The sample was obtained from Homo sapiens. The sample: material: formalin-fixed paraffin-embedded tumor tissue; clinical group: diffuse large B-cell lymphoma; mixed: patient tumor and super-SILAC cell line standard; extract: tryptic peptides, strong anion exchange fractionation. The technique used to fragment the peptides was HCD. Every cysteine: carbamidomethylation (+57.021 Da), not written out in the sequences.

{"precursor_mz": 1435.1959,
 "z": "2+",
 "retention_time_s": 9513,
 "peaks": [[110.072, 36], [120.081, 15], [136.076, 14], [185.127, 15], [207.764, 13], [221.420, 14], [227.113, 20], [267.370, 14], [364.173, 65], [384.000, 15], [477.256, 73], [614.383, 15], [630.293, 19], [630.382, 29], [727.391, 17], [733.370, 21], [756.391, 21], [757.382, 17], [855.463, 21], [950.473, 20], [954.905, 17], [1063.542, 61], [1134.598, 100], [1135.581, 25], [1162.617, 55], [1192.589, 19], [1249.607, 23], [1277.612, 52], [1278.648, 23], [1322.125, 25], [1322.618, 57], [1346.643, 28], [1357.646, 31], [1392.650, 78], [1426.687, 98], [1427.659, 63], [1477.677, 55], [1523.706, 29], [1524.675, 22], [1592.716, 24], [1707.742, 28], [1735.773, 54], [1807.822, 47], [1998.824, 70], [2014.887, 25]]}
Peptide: VADALTNAVAHVDDMPN(+0.98)ALSALSDLHAH
Probability: 98%
Modified residues: deamidation on N17 | Backbone bonds with an ion: 14 of 27 | Species: Homo sapiens | Precursor neutral mass: 2868.377 Da | Order not shown by the fragments: V1-A8, A10-H11, A18-L19, S20-D24
Identified fragments: 227.113 = y2 +AH, 364.173 = y3 +H, 477.256 = y4 +L, 950.473 = y9, 1134.598 = y11 +AL, 1249.607 = y12 +N(+0.98), 1346.643 = y13 +P, 1477.677 = y14 +M, 1592.716 = y15 +D, 1707.742 = y16 +D, 2014.887 = y19 +AHV, 756.391 = b8, 855.463 = b9 +V, 1063.542 = b11 +AH, 1162.617 = b12 +V, 1392.650 = b14 +DD, 1523.706 = b15 +M, 1735.773 = b17 +PN(+0.98), 1322.125 = b26^2+, 1357.646 = b27^2+ +A, 1426.687 = parent-NH3^2+, 185.127 = int. AL, 110.072 = imm. H, 1322.618 = b26^2+ M+1